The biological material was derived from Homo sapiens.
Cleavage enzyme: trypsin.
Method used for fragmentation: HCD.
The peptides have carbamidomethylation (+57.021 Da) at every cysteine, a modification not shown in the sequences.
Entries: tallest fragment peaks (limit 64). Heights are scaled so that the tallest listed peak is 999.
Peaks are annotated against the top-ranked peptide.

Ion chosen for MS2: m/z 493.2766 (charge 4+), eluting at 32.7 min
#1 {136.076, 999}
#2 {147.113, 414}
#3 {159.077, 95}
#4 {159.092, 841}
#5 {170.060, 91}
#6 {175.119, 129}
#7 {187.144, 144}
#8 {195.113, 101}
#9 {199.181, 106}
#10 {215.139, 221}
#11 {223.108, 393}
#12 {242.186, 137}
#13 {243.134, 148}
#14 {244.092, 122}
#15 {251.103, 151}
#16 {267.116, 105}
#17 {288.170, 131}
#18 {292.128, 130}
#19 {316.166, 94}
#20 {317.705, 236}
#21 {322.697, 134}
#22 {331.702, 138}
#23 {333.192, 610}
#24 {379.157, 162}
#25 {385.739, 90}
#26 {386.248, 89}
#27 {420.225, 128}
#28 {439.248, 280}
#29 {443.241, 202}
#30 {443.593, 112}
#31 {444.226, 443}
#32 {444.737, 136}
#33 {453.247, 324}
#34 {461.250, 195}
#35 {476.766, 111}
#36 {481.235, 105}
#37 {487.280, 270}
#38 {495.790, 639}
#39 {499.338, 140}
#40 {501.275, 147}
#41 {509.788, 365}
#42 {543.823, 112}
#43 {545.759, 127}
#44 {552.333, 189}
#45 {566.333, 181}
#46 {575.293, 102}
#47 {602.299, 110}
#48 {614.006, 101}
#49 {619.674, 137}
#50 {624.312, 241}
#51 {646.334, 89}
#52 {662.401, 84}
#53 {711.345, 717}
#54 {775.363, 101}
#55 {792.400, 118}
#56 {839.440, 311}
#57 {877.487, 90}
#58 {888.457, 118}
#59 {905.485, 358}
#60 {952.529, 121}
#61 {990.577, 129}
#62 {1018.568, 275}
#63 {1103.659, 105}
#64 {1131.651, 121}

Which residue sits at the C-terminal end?
Lysine, written K.

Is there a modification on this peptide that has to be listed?
No modifications to list.

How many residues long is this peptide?
Length: 15 residues.

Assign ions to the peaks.
y1 147.113; y2 333.192; y3 461.250; y4 624.312; y5 711.345; y6 839.440; y6^2+ 420.225; y7 952.529; y7^2+ 476.766; y14^3+ 619.674; b2 215.139; b4 499.338; b5 662.401; b5^2+ 331.702; b7 905.485; b7^2+ 453.247; b8 1018.568; b8^2+ 509.788; b9 1131.651; b9^2+ 566.333; y2-NH3 316.166; y3-H2O 443.241; y3-NH3 444.226; y10-NH3^2+ 646.334; b5-H2O^2+ 322.697; b7-NH3 888.457; b7-NH3^2+ 444.737; b8-NH3^2+ 501.275; a2 187.144; a7 877.487; a8 990.577; a9 1103.659; int. SY-CO 223.108; int. LK 242.186; int. EL 243.134; int. NE 244.092; int. SY 251.103; int. YQ 292.128; int. TRK 386.248; imm(Y) 136.076; imm(W) 159.092

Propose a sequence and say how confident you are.
LTRKYNELLKSYQWK (very high, 99%)

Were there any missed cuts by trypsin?
3, namely after R3, K4 and K10.